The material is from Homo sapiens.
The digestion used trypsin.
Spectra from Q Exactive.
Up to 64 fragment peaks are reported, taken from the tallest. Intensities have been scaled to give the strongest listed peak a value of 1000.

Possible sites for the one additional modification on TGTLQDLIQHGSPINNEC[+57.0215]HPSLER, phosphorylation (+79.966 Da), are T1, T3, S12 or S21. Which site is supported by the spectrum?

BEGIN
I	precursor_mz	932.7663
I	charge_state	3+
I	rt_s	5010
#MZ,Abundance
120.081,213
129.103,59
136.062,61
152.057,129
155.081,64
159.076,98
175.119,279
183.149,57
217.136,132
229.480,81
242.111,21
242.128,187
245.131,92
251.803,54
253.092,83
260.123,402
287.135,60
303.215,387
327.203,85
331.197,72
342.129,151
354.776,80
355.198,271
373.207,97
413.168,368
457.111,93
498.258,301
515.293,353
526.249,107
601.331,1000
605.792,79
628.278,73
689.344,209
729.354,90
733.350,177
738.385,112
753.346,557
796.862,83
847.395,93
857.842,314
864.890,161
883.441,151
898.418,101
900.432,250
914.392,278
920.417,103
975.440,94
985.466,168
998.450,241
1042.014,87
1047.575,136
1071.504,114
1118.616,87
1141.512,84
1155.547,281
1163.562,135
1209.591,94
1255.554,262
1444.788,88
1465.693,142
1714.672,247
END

What is seen for b3 at 260.123 and b4 at 373.207 fits S12 and does not fit T3. For y5 at 601.331, y12^2 at 733.350 and y10 at 1255.554, S12 gives a match and placement on S21 gives none. The assignment to S12 agrees with b2 at 159.076, b3 at 260.123 and b4 at 373.207, while the assignment to T1 does not. The peptide is TGTLQDLIQHGS[+79.9663]PINNEC[+57.0215]HPSLER, with the modification on S12.

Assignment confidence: confident, 99%
Peaks accounted for:
159.076 b2
175.119 y1
242.111 b3-18
260.123 b3
287.135 y2-17
355.198 b4-18
373.207 b4
601.331 y5
628.278 y10^2
733.350 y12^2
738.385 y6
864.890 y15-98^2
898.418 y7
985.466 y17-98^2
1042.014 y18-98^2
1141.512 y9
1163.562 y20-98^2
1255.554 y10
1465.693 y12